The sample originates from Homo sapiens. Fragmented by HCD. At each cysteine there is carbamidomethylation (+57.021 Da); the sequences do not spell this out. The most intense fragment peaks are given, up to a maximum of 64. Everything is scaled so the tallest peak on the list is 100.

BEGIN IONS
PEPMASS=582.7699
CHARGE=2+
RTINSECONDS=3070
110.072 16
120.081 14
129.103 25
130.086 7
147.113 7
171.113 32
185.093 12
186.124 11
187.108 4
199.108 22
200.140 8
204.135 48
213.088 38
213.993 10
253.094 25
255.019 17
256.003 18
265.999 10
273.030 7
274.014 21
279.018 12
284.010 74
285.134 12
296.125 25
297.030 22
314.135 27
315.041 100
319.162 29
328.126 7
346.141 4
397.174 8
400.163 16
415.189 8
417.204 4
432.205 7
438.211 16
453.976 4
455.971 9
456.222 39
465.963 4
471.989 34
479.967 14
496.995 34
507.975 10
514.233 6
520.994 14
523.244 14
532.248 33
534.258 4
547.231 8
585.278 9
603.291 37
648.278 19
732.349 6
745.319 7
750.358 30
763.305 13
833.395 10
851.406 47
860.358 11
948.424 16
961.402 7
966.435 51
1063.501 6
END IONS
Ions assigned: 147.113 -> y1; 204.135 -> y2; 319.162 -> y3; 456.222 -> y4; 603.291 -> y5; 750.358 -> y6; 851.406 -> y7; 966.435 -> y8; 532.248 -> y9²⁺; 199.108 -> b2; 314.135 -> b3; 961.402 -> b8; 129.103 -> y1-H2O; 130.086 -> y1-NH3; 186.124 -> y2-H2O; 187.108 -> y2-NH3; 438.211 -> y4-H2O; 833.395 -> y7-H2O; 417.204 -> y7-H2O²⁺; 948.424 -> y8-H2O; 523.244 -> y9-H2O²⁺; 296.125 -> b3-H2O; 397.174 -> b4-H2O; 171.113 -> a2; 185.093 -> internal-PD-CO; 213.088 -> internal-PD; 253.094 -> internal-HN(deam); 285.134 -> internal-FH; 400.163 -> internal-FHN(deam); 432.205 -> internal-FFH; 547.231 -> internal-FFHN(deam); 110.072 -> H immonium; 120.081 -> F immonium
Candidates:
1. TPDTFFHN(deam)GK	almost certain, 99%
Modifications: deamidation on N8
Formula: C53H73N13O17
Bond coverage: 9 of 9
Order not fixed by the main ion series: none